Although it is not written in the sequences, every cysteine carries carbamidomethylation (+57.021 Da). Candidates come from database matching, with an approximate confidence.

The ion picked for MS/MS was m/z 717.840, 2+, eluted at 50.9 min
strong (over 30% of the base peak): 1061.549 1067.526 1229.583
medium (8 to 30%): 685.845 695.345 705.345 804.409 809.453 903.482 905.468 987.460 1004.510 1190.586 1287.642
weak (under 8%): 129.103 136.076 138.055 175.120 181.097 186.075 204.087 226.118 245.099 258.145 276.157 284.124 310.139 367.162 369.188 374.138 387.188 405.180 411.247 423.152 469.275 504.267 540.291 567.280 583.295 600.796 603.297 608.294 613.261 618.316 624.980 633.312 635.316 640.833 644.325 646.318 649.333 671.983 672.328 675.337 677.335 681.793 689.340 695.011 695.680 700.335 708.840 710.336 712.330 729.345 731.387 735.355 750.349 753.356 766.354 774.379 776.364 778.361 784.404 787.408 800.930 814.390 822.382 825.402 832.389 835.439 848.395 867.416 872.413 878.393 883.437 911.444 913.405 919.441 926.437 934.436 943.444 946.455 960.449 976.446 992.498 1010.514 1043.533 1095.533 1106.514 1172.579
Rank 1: M[Oxidation]PEGTVVSNVEEK (confidence 90%)
Intensity explained: 37%
Bond coverage: 10 of 12
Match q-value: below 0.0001
Protein match: 60S ribosomal protein L8, putative (BN1205_045200, B9PU56)
Protein positions: 107-119
Neutral mass: 1433.665 Da
Residues the ladder does not order: V10-E11, E12-K13
Marked peaks:
129.10,y_1-H2O
181.10,b_2-CH4SO
245.10,b_2
258.15,y_2-H2O
276.16,y_2
284.12,PEG internal
310.14,b_3-CH4SO
367.16,b_4-CH4SO
374.14,b_3
387.19,y_3-H2O
504.27,y_4
567.28,b_6-CH4SO
613.26,b_6-H2O
618.32,y_5
635.32,y_12-H2O^2
644.33,y_12^2
685.85,precursor-CH4SO^2
705.35,y_6
708.84,precursor-H2O^2
712.33,b_7-H2O
804.41,y_7
867.42,b_9-CH4SO
903.48,y_8
913.41,b_9-H2O
1004.51,y_9
1043.53,y_10-H2O
1061.55,y_10
1095.53,b_11-CH4SO
1172.58,y_11-H2O
1190.59,y_11
1287.64,y_12

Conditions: Species in the dataset: Homo sapiens and Toxoplasma gondii RH. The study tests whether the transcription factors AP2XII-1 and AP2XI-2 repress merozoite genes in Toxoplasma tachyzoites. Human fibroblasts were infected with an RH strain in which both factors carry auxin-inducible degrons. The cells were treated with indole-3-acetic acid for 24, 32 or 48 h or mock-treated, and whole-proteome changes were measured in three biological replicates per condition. Conditions of this sample: strain: RH AP2XII-1 mAID / AP2XI-2 mAID; material: infected human foreskin fibroblast cells; genotype: AP2XII-1 and AP2XI-2 conditional double knockdown (auxin-inducible degron); treatment: indole-3-acetic acid (AP2 depletion); time: 48 h; medium: DMEM with 10% fetal bovine serum. Proteolysis: trypsin. The instrument used was Q Exactive HF.